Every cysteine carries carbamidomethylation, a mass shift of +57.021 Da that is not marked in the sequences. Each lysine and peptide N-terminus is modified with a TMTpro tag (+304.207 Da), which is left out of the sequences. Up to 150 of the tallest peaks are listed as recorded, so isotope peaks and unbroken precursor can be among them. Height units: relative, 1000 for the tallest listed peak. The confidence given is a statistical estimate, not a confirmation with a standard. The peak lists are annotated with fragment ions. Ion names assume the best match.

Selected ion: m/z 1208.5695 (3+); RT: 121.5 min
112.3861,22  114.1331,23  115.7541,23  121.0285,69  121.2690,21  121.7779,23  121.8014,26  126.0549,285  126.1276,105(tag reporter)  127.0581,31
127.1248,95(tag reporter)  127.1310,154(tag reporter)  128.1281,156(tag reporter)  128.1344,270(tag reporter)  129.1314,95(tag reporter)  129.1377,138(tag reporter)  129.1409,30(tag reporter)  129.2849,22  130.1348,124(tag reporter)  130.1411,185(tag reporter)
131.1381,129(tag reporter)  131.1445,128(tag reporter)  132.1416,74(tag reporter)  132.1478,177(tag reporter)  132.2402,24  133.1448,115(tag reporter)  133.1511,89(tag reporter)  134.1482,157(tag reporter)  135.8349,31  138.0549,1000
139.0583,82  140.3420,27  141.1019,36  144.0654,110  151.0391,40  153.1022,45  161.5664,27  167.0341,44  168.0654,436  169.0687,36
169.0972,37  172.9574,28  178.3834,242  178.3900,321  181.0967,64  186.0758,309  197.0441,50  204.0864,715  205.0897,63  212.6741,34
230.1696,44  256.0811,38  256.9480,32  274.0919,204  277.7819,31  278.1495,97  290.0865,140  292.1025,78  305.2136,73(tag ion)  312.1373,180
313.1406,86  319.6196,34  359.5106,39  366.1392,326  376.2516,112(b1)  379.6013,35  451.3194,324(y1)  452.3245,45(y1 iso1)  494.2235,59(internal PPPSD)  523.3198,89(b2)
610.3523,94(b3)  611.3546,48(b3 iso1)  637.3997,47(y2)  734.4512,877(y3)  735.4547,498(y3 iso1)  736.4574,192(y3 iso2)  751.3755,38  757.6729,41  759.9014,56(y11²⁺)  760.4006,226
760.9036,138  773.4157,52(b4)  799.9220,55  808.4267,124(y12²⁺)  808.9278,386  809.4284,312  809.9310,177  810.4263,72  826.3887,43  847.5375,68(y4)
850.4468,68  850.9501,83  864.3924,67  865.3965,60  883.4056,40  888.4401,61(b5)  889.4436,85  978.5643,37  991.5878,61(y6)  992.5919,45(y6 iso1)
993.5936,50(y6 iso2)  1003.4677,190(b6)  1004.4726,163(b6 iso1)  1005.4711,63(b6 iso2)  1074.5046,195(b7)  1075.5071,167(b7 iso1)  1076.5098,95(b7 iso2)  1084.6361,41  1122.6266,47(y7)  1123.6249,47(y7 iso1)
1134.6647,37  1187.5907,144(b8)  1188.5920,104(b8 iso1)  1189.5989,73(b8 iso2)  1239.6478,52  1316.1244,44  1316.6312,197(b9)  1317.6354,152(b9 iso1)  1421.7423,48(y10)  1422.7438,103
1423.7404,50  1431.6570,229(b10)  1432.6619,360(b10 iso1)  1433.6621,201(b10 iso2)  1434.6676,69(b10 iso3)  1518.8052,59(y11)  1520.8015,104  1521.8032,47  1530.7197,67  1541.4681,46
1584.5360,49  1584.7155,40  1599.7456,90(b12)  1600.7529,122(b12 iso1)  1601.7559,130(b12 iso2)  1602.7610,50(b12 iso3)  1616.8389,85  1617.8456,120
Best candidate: AFSYDDALEDPAPMT(+79.97)PPPSDMGSIPWK (99%)
Modifications: phosphorylation on T15
Calculated monoisotopic mass: 3622.6898 Da
Precursor mass error: -0.9 ppm
Matched intensity: 49%
Backbone bonds with an ion: 20 of 26
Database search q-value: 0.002
Precursor neutral mass: 3622.687 Da
Residues the ladder does not order: P11-A12, P13-T15, P18-D20, G22-S23

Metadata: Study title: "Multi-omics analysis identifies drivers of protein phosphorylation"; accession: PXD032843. The sample comes from Mus musculus. Experimental condition: strain: Collaborative Cross strains (mixed in multiplex); material: kidney; treatment: fasted 6 hours; extract: Fe-NTA phosphopeptide enrichment; multiplexed samples: male and female mice of 58 Collaborative Cross strains plus pooled reference. Digestion enzyme: trypsin. Fragmentation type: HCD.